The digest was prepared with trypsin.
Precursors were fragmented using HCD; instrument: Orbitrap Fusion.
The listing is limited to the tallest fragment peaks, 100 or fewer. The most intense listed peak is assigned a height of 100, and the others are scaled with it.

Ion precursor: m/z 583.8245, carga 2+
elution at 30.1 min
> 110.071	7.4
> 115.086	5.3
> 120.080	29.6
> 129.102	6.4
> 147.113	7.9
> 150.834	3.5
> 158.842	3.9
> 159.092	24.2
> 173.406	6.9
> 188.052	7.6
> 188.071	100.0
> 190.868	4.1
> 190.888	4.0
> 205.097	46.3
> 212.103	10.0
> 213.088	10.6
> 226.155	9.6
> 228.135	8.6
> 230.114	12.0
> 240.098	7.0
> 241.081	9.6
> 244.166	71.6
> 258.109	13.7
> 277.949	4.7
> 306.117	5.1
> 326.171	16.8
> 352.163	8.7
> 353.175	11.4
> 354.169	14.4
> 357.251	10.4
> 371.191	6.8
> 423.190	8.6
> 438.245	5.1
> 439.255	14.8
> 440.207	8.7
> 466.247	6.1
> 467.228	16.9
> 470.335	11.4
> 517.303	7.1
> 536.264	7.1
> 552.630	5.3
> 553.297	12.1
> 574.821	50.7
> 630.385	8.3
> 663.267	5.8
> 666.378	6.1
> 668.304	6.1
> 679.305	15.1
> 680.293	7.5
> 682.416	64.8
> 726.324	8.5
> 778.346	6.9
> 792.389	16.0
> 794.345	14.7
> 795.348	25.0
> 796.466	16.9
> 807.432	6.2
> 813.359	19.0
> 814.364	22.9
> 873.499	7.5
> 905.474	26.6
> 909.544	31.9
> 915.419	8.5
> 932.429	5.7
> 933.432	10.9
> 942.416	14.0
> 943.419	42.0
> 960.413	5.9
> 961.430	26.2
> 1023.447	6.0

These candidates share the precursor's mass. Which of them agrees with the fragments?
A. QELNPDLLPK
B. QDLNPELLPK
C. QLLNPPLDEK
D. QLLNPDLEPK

A, which is QELNPDLLPK.

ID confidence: 99%
Fragment assignments:
129.102 → y1-H2O
147.113 → y1
226.155 → y2-H2O
230.114 → a2
240.098 → b2-H2O
241.081 → b2-NH3
244.166 → y2
258.109 → b2
326.171 → PDL internal
354.169 → b3-NH3
357.251 → y3
371.191 → b3
439.255 → PDLL internal
467.228 → b4-H2O
470.335 → y4
574.821 → prec-H2O(2+)
679.305 → b6-H2O
680.293 → b6-NH3
682.416 → y6
792.389 → b7-H2O
796.466 → y7
905.474 → b8-H2O
909.544 → y8